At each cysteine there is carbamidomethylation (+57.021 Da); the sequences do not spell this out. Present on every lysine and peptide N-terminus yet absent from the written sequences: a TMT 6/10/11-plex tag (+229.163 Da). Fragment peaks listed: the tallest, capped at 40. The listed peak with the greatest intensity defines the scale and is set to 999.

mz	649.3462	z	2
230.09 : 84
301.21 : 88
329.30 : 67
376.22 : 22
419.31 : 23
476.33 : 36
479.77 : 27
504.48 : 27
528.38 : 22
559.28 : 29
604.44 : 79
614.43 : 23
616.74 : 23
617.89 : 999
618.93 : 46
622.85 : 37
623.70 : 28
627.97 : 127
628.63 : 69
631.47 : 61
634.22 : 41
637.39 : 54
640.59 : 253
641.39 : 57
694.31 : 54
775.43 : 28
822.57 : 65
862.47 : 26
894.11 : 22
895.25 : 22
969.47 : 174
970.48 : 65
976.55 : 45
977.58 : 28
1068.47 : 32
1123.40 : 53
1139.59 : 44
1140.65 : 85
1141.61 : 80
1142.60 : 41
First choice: VFQGNSNFR
Posterior probability: 0.99
Alternative assignments: none
Mods: only the fixed ones
Calculated monoisotopic mass: 1296.6778 Da
Error: +0.1 ppm
Bond coverage: 7 of 8
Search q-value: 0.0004
Taxon: Homo sapiens
Order not shown by the fragments: F8-R9
Ion assignments: 637.39 y5, 694.31 y6, 822.57 y7, 969.47 y8, 329.30 b1, 476.33 b2, 604.44 b3, 775.43 b5, 862.47 b6, 976.55 b7, 419.31 y3-NH3, 301.21 a1, 640.59 precursor-H2O++, 970.48 y8 13C, 977.58 b7 13C

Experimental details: The sample material stems from Homo sapiens. Digestion: trypsin. Acquired on Orbitrap Fusion with CID. Expect fragment mass errors of up to 0.5 m/z.